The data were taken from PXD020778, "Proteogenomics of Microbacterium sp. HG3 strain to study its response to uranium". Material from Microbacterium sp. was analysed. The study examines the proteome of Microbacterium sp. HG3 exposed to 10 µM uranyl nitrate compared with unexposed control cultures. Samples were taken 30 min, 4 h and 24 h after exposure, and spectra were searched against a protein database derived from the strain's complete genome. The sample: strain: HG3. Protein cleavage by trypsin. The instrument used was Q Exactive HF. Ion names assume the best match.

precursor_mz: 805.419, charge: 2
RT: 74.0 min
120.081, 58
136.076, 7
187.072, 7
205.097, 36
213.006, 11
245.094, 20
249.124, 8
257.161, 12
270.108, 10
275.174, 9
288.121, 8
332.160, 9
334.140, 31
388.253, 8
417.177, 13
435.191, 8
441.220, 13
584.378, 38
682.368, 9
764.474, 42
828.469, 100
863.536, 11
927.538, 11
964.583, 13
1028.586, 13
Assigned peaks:
- 120.081: imm F
- 187.072: GE internal
- 205.097: b2
- 249.124: TF internal
- 257.161: y2-H2O
- 270.108: GET-H2O internal
- 275.174: y2
- 288.121: GET internal
- 334.140: b3
- 388.253: y3
- 417.177: b4-H2O
- 435.191: b4
- 441.220: VPM[Oxidation]P internal
- 584.378: y5
- 682.368: PM[Oxidation]PVIQ internal
- 764.474: y7-CH4SO
- 828.469: y7
- 863.536: y8-CH4SO
- 927.538: y8
- 964.583: y9-CH4SO
- 1028.586: y9
Ranking:
* FGETFTVPM[Oxidation]PVIQK: near certain
Monoisotopic mass: 1608.8222 Da
Cleavages seen: 9 of 13
Precursor neutral mass: 1608.823 Da